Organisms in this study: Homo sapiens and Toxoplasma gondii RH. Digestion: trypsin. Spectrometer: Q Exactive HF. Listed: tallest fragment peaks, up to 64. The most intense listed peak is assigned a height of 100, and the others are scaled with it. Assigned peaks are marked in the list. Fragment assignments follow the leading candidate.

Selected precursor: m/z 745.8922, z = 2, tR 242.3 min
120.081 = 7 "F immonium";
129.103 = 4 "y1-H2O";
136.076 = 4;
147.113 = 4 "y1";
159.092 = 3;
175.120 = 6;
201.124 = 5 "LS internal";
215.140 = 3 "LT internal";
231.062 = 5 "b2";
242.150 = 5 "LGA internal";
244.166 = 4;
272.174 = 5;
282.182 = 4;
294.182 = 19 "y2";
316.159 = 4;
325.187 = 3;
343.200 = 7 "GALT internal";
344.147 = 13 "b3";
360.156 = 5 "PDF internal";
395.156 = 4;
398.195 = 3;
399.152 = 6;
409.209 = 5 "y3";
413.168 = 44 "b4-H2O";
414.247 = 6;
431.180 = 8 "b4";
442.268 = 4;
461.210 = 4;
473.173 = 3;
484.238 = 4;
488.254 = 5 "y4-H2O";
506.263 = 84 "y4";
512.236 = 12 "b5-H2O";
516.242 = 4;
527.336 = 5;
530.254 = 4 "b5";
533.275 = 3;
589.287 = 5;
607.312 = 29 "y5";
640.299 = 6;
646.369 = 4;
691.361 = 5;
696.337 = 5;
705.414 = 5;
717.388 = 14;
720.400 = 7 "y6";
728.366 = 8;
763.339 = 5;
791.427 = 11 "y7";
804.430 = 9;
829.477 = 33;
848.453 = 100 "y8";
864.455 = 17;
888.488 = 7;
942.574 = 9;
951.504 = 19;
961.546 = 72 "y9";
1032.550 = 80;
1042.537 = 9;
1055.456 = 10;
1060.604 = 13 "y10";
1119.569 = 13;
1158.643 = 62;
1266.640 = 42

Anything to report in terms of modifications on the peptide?
No modifications to list.

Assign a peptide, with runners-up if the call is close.
DDLSVLGALTPDFK [0.99]

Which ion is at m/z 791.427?
m/z 791.427 corresponds to y7, i.e. the last 7 residues (ALTPDFK), charge 1+.

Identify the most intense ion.
Peak at m/z 848.453, assigned y8: the last 8 residues (GALTPDFK), charge 1+.

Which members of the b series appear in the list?
b2, b3, b4 and b5.

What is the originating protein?
Rhoptry protein ROP9 (BN1205_103560, A0A125YHP1, Toxoplasma gondii), residues 199 to 212.